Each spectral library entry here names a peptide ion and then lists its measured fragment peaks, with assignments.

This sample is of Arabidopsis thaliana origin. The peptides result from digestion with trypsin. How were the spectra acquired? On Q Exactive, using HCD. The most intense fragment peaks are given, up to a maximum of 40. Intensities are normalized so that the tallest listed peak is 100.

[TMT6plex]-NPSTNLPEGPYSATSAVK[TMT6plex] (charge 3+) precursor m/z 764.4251
110.0733:10
136.0780:13 <immonium Y>
155.0842:16 <int(GP)>
175.1220:16
226.7204:49
227.1063:17 <int(PE)>
230.1728:44 <tag ion>
233.1310:26
248.1850:10
284.1280:22 <int(PEG)>
290.1541:8
330.1498:11
344.2183:34 <b1>
376.2806:58 <y1>
475.3508:45 <y2>
516.2520:15
546.3878:33 <y3>
629.3536:15 <b4>
633.4224:44 <y4>
701.4097:8
725.3821:8 <b5-H2O>
728.9177:8
729.4210:77
734.4728:58 <y5>
735.4572:15
743.3980:88 <b5>
787.4931:8 <y6-H2O>
805.5071:23 <y6>
828.4833:31 <a6>
856.2859:8
856.4855:100 <b6>
874.5272:8 <y7-H2O>
892.5443:20 <y7>
1055.6118:8 <y8>
1057.5598:8
1082.5785:23 <b8>
1139.6057:23 <b9>
1152.6768:8
1370.7385:11
1371.7433:13
Chance of being right: 99%

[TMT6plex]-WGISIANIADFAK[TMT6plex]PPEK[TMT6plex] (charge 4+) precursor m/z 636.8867
120.0829:55 <immonium F>
136.0780:20
155.0842:35
230.1741:84 <tag ion>
240.1745:13
249.1277:32
266.1546:13
268.1701:32
301.2491:17
313.1269:44
329.2443:70
337.2310:26
350.2220:14 <y4 2+>
365.2244:50
376.2821:39 <y1>
415.2079:36
473.3464:17
516.2911:18
528.8542:19 <y5 2+>
564.3735:13 <y6 2+>
576.3820:12 <int(FAK[TMT6plex])>
580.2897:51
586.3650:20 <b3>
594.3920:56
602.3818:25 <y3>
604.3939:12
628.3994:15
655.3903:29 <b4-H2O>
665.4667:33
673.3986:53 <b4>
691.4109:17 <int(DFAK[TMT6plex])>
693.4622:100
695.4230:26 <y8 2+>
699.4360:88 <y4>
730.9421:37 <y9 2+>
762.4496:20
786.4892:32 <b5>
847.5398:22
857.5228:28 <b6>
971.5692:48 <b7>
Chance of being right: 99%

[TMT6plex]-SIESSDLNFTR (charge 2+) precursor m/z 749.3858
110.0707:13
112.0863:9 <immonium R-NH3>
120.0801:24 <immonium F>
136.0748:33
158.0916:9 <y1-NH3>
175.1182:56 <y1>
176.1587:9
188.1586:13
226.7249:45
230.1689:100 <tag ion>
248.1797:26
259.1387:12 <y2-NH3>
289.2044:12 <a1>
317.2010:28 <b1>
329.2339:10
376.2733:17
407.7212:19
424.2475:28
430.2844:11 <b2>
559.3225:18 <b3>
579.2953:13
587.3094:15
650.3608:29 <y5>
651.3597:45
741.3846:14
744.4037:9
848.4183:31 <b6>
849.4195:54
940.4525:14
962.4966:13
963.5032:13
1070.4915:10
1077.5499:18
1183.5815:11
1270.6296:16
1324.6296:11
1325.6451:15
1327.6509:10
1341.6650:32
1342.6595:62
Chance of being right: 99%

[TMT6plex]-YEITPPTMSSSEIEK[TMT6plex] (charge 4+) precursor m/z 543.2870
110.0710:24
120.0800:47
136.0750:26 <immonium Y>
181.0968:11 <int(TP-H2O)>
199.0694:9
199.1057:22 <int(TP)>
226.7133:63
227.1016:23
230.1689:84 <tag ion>
244.1566:11 <y2-H2O 2+>
248.1792:42
296.1591:11 <int(TPP)>
343.2527:14
347.2016:10
347.7014:12
354.6945:11
359.2119:25
365.2359:9 <a1>
376.2740:99 <y1>
393.2340:11 <b1>
456.3393:11
472.2945:62
473.3218:13
475.3431:17
487.3074:22 <y2-H2O>
505.3158:100 <y2>
518.3036:9
522.2746:64 <b2>
607.3655:13 <a3>
618.4032:25 <y3>
632.3419:13
635.3571:39 <b3>
647.3864:14
692.3867:18
718.3824:27
729.3991:10
736.4042:67 <b4>
762.4246:21
817.3381:12
861.4840:17
Chance of being right: 99%